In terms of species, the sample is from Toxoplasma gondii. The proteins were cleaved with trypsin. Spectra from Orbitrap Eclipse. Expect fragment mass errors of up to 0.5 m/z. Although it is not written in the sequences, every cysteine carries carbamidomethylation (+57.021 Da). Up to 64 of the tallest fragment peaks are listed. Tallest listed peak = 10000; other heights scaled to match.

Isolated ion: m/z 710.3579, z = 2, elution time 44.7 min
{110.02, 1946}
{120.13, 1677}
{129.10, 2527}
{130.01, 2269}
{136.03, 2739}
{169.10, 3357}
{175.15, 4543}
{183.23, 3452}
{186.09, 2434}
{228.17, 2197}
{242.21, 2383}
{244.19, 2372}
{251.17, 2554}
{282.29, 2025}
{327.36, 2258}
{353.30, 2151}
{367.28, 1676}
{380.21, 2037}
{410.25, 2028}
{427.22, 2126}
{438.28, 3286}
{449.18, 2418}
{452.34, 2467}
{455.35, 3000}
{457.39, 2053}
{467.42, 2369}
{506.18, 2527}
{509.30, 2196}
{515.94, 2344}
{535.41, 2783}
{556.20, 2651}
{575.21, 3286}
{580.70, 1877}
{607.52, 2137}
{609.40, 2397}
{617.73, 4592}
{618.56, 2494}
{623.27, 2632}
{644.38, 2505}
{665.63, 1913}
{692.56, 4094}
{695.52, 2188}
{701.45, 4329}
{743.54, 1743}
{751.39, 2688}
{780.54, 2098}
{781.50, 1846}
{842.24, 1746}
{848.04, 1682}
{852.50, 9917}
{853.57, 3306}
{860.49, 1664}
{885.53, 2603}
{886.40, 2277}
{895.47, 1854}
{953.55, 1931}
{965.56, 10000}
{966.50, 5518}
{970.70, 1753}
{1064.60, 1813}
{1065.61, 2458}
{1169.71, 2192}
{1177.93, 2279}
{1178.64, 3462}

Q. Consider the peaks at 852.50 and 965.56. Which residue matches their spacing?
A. A residue mass of 113.08, that of leucine or isoleucine (L/I), matches the observed gap of 113.06.

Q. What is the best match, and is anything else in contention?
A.
#1 GALNVLTTDSEGSR (99%)

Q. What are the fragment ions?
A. b2 (129.10), y1 (175.15), b3 (242.21), y2-18 (244.19), b5-17 (438.28), b5 (455.35), y5 (535.41), precursor-18^2 (701.45), y7 (751.39), y8 (852.50), y8 13C (853.57), b9 (885.53), y9 (965.56), y9 13C (966.50), y10 (1064.60), y11 (1178.64)

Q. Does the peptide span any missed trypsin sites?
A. Missed sites: 0.